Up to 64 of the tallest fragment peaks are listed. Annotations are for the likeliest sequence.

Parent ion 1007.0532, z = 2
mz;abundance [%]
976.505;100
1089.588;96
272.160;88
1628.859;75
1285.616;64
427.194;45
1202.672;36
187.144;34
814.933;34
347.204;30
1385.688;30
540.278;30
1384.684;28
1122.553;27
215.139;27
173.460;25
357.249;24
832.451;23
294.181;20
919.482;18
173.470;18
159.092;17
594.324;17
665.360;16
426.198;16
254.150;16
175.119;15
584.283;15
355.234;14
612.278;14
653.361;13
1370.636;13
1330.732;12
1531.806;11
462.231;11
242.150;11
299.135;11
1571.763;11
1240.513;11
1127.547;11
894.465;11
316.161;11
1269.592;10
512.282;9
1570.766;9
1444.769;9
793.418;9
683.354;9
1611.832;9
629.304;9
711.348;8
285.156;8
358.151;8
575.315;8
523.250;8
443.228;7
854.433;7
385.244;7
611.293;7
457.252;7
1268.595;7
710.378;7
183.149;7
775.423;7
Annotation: {"976.505": "y10", "1089.588": "y11", "272.160": "b3", "1628.859": "y16", "427.194": "internal PSNQ", "1202.672": "y12", "187.144": "a2", "814.933": "y16++", "347.204": "y3", "540.278": "internal PSNQI", "215.139": "b2", "357.249": "a4", "832.451": "y8", "919.482": "y9", "665.360": "b7-H2O", "254.150": "b3-H2O", "175.119": "y1", "355.234": "internal QII", "653.361": "internal PSNQII", "1330.732": "y13", "1531.806": "y15", "462.231": "y4", "242.150": "internal QI", "299.135": "internal PSN", "1444.769": "y14", "793.418": "b8-H2O", "1611.832": "y16-NH3", "575.315": "y5", "443.228": "internal SNQI", "385.244": "b4"}
Peptide candidates:
1. TLGLPSNQIIGSGTVLDTAR - 99%
Mods: none
Calculated mass: 2012.0902 Da
Error: +0.8 ppm
Bonds covered: 15 of 19
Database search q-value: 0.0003
Neutral mass: 2012.092 Da
Residues the ladder does not order: T1-L2, G13-V15, T18-A19

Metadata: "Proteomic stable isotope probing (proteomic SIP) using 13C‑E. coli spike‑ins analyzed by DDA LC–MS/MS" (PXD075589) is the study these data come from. Recorded for this sample: organism: mouse gut microbiome with Escherichia coli spike-in; material: feces peptides spiked with E. coli peptides; treatment: 13C-labeled E. coli peptide spike-in; dose: 2 atom% 13C. Protease for the digest: trypsin. Setup: Orbitrap Fusion, HCD.